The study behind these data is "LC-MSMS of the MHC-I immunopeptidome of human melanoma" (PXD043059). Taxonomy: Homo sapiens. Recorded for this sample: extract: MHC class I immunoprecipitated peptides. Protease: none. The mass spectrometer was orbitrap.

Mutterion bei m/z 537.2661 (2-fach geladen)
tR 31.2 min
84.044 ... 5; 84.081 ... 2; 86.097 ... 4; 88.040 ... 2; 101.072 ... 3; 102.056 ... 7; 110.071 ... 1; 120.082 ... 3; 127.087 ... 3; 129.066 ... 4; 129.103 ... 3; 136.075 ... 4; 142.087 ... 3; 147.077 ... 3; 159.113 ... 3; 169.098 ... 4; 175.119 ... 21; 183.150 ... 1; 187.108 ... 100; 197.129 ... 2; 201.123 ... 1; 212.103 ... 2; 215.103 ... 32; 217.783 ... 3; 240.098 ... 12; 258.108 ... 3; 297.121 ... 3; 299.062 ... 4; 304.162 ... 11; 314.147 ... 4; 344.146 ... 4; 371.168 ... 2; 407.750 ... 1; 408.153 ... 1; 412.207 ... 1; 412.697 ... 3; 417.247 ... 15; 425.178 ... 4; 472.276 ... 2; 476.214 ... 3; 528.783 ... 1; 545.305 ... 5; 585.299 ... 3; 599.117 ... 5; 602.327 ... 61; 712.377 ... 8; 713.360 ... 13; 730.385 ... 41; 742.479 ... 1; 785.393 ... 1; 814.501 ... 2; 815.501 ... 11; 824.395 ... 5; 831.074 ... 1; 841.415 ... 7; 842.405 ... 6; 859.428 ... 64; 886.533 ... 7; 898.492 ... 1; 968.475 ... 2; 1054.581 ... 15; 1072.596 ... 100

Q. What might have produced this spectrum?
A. DVEQGQLER (99%)

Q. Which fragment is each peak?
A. imm(E-H2O) = 84.044; imm(L/I) = 86.097; a1+ = 88.040; imm(Q) = 101.072; imm(E) = 102.056; y1+ = 175.119; a2+ = 187.108; b2+ = 215.103; internal EQ-H2O = 240.098; internal EQ = 258.108; y2+ = 304.162; internal QGQ = 314.147; b3+ = 344.146; y3+ = 417.247; y4+ = 545.305; y5-NH3+ = 585.299; y5+ = 602.327; y6-H2O+ = 712.377; y6-NH3+ = 713.360; y6+ = 730.385; y7-H2O+ = 841.415; y7-NH3+ = 842.405; y7+ = 859.428

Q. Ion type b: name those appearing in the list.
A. b2 and b3.